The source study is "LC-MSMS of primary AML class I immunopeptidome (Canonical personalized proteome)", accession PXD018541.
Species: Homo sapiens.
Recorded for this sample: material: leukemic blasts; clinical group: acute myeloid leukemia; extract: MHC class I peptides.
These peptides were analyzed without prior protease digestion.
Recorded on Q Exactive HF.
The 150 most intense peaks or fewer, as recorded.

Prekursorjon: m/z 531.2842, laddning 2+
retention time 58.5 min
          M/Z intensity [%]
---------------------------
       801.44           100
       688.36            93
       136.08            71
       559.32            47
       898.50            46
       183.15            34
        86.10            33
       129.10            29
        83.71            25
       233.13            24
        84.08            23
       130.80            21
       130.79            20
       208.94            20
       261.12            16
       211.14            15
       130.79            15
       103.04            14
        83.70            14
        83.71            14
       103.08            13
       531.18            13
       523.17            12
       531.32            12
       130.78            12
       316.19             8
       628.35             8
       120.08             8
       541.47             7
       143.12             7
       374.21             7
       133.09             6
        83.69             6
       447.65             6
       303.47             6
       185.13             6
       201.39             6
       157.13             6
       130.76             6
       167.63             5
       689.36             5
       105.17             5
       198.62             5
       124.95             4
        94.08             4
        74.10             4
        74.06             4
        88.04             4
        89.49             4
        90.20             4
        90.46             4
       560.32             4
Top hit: YPLESRPSL (confidence 0.90); else PYITNVLQN (confidence 0.05)
Cleavages seen: 5 of 8
Neutral mass: 1060.554 Da
Assignments for the leading candidate:
| m/z | ion |
|---|---|
| 86.10 | Imm-L/I |
| 136.08 | Imm-Y |
| 183.15 | PL-CO internal |
| 211.14 | PL internal |
| 233.13 | a2 |
| 261.12 | b2 |
| 316.19 | y3 |
| 374.21 | b3 |
| 559.32 | y5 |
| 560.32 | y5+i |
| 688.36 | y6 |
| 689.36 | y6+i |
| 801.44 | y7 |
| 898.50 | y8 |